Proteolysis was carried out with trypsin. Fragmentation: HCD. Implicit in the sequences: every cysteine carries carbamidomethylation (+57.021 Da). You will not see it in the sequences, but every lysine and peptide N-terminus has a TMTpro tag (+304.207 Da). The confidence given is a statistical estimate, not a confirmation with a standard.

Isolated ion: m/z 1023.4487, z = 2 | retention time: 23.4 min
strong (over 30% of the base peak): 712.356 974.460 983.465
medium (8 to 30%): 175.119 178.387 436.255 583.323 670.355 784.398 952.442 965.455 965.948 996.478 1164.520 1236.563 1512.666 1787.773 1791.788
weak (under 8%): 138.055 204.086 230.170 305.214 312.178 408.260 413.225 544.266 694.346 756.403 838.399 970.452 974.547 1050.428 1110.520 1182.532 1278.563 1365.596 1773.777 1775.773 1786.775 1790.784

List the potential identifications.
1. MFSNPDNGS(ph)PAMTHR 99%

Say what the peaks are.
974.460 prec-H3PO4++ | 712.356 y6 | 784.398 b4 | 952.442 y9-H3PO4 | 436.255 b1 | 1164.520 y11-H3PO4 | 1236.563 b9-H3PO4 | 996.478 b6 | 175.119 y1 | 583.323 b2 | 1512.666 y14-H3PO4 | 670.355 b3 | 413.225 y3 | 1365.596 y13-H3PO4 | 305.214 tag ion | 408.260 a1 | 312.178 y2 | 544.266 y4 | 756.403 a4 | 1278.563 y12-H3PO4 | 694.346 y6-H2O | 1110.520 b7 | 838.399 y8-H3PO4